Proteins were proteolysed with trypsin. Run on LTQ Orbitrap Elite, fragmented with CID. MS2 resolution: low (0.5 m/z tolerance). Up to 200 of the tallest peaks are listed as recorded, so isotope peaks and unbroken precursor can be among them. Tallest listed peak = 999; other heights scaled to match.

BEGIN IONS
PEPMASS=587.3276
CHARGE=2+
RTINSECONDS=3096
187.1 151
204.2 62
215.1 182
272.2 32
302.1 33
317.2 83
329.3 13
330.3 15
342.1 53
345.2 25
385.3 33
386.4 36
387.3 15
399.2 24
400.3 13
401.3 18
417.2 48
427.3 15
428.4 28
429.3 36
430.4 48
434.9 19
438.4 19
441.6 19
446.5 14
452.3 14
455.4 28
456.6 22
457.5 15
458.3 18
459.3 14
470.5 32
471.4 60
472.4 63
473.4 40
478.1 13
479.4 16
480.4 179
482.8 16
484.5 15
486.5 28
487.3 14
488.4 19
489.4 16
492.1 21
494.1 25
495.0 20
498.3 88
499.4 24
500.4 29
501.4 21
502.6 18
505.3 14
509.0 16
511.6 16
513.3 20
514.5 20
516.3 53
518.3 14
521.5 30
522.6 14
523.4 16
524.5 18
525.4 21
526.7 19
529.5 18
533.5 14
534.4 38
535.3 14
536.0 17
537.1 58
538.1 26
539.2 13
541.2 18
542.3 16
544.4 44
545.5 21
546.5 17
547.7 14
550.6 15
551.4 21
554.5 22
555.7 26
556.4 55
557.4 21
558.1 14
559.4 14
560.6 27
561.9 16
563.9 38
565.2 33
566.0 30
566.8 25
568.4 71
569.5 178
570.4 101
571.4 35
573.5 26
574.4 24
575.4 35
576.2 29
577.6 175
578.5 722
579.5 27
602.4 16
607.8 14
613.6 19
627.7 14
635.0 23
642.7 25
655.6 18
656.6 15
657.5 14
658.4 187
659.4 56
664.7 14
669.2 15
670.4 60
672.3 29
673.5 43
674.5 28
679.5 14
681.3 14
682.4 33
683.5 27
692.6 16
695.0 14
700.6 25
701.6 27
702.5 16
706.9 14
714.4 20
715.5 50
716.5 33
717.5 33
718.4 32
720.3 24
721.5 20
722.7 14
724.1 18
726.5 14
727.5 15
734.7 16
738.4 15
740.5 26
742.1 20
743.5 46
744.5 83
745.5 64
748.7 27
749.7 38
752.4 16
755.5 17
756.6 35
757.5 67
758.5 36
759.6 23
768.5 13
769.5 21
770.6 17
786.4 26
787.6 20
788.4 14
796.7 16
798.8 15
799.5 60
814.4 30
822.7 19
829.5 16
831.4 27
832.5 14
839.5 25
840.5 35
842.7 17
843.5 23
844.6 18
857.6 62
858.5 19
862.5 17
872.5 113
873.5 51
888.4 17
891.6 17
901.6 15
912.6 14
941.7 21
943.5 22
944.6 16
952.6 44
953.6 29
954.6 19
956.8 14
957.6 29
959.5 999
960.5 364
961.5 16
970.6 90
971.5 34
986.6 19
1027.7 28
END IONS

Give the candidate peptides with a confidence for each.
TLSDVNNILGK (99%)

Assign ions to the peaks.
187.1 a_2 or y_2-NH3 | 204.2 y_2 | 215.1 b_2 | 317.2 y_3 | 417.2 b_4 | 430.4 y_4 | 480.4 y_9²⁺ | 498.3 b_5-H2O | 499.4 b_5-H2O M+1 | 516.3 b_5 | 544.4 y_5 | 545.5 y_5 M+1 | 578.5 parent-H2O²⁺ | 658.4 y_6 | 659.4 y_6 M+1 | 744.5 b_7 | 757.5 y_7 | 758.5 y_7 M+1 | 839.5 b_8-H2O | 840.5 b_8-NH3 | 872.5 y_8 | 873.5 y_8 M+1 | 952.6 b_9-H2O | 959.5 y_9 | 960.5 y_9 M+1 | 970.6 b_9 | 971.5 b_9 M+1

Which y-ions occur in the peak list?
y2, y3, y4, y5, y6, y7, y8 and y9.